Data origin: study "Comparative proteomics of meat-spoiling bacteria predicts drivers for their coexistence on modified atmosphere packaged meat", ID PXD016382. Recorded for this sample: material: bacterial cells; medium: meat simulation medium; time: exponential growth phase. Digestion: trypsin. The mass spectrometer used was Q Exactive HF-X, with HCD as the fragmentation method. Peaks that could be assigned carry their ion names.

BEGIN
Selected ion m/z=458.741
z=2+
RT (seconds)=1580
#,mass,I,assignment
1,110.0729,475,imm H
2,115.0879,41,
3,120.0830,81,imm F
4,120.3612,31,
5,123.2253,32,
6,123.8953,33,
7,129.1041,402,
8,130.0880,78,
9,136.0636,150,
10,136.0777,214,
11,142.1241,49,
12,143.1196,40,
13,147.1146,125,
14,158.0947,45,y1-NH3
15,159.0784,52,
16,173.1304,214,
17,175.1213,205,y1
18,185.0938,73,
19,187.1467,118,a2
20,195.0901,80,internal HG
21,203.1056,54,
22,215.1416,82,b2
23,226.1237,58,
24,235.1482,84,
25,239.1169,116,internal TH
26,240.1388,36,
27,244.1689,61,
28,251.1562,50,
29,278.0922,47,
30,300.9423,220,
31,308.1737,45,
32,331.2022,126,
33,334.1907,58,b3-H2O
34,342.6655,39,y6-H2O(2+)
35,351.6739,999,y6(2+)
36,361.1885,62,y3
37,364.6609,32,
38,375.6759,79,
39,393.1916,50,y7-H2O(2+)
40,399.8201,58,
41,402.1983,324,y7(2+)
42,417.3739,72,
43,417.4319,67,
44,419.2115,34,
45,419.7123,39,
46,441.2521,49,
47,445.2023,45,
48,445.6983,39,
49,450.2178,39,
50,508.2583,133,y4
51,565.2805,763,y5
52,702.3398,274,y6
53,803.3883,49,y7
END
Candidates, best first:
1. LTHGFGER | 0.99
Monoisotopic mass: 915.4563 Da
Explained intensity: 58%
Cleavages seen: 6 of 7
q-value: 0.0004
Measured neutral mass: 915.467 Da
Order taken from the database: G6-E7